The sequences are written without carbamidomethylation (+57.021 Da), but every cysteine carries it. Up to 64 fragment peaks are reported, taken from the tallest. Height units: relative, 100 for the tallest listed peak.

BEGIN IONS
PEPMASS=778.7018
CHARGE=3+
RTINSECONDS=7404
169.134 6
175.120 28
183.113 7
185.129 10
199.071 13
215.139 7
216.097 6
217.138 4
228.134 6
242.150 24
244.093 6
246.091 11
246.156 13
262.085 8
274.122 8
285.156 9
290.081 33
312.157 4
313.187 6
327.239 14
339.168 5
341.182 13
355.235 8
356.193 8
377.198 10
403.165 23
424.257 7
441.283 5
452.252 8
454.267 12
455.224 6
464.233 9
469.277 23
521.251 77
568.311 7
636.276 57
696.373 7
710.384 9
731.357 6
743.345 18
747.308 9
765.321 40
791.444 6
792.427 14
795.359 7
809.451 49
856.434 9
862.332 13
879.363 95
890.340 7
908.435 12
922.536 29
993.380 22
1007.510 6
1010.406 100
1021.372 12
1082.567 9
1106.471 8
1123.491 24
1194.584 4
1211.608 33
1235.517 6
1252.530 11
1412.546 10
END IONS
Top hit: LAGLNPSGVICEIMNEDGSMAR - high
PTMs: only the fixed ones | Molecular formula: C95H160N28O34S3 | Monoisotopic mass: 2333.0814 Da | Share of listed intensity explained: 84% | Residues the ladder does not order: L1-A2, P6-G8
Explained peaks: 175.120: y1, 185.129: b2, 216.097: NE-CO internal, 228.134: LN internal, 242.150: b3, 244.093: NE internal, 246.091: MN internal, 246.156: y2, 262.085: CE-CO internal, 274.122: IC internal, 285.156: GLN internal, 290.081: CE internal, 327.239: a4, 341.182: PSGV internal, 355.235: b4, 356.193: AGLN internal, 377.198: y3, 403.165: ICE internal, 441.283: a5, 452.252: b5-NH3, 454.267: PSGVI internal, 464.233: y4, 469.277: b5, 521.251: y5, 636.276: y6, 710.384: b8, 747.308: y7-H2O, 765.321: y7, 791.444: b9-H2O, 792.427: b9-NH3, 809.451: b9, 862.332: y8-NH3, 879.363: y8, 922.536: b10, 993.380: y9-NH3, 1010.406: y9, 1082.567: b11, 1106.471: y10-NH3, 1123.491: y10, 1194.584: b12-NH3, 1211.608: b12, 1252.530: y11

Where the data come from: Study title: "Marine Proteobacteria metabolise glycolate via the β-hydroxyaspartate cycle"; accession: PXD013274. The biological material was derived from Paracoccus denitrificans PD1222. Mid-exponential cells in minimal medium with succinate or glycolate; SDS lysis with heat and sonication, TCEP reduction, iodoacetamide alkylation, SP3 cleanup, trypsin digestion, C18 desalting; LC-MS/MS on Q Exactive. Sample details: strain: PD1222; material: cells; time: mid-exponential phase; extract: SDS lysate, tryptic peptides (SP3). Cleaved with trypsin. Acquisition was done on Q Exactive.